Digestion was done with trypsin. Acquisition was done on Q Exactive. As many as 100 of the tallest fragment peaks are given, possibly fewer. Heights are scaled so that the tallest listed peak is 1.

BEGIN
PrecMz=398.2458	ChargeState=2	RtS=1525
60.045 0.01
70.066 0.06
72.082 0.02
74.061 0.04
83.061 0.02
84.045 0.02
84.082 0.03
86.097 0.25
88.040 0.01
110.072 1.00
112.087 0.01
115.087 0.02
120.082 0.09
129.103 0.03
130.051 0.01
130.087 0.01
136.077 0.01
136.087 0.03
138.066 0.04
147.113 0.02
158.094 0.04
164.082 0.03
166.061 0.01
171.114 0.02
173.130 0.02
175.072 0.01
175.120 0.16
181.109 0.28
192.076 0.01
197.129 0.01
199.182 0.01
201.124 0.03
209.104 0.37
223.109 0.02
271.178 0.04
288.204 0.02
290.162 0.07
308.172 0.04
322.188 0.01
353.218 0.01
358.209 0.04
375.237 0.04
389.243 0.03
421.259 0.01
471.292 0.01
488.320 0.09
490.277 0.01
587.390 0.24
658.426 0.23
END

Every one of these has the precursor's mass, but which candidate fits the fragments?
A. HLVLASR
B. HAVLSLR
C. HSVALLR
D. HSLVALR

Option B.

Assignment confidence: confident
Labelled peaks:
- 175.120: y(1)
- 288.204: y(2)
- 375.237: y(3)
- 488.320: y(4)
- 587.390: y(5)
- 658.426: y(6)
- 209.104: b(2)
- 308.172: b(3)
- 421.259: b(4)
- 158.094: y(1)-NH3
- 271.178: y(2)-NH3
- 358.209: y(3)-NH3
- 471.292: y(4)-NH3
- 290.162: b(3)-H2O
- 490.277: b(5)-H2O
- 181.109: a(2)
- 389.243: parent-H2O²⁺
- 171.114: AV internal
- 173.130: LS-CO internal
- 201.124: LS internal
- 60.045: Imm-S
- 72.082: Imm-V
- 86.097: Imm-L/I
- 110.072: Imm-H
- 112.087: Imm-R-NH3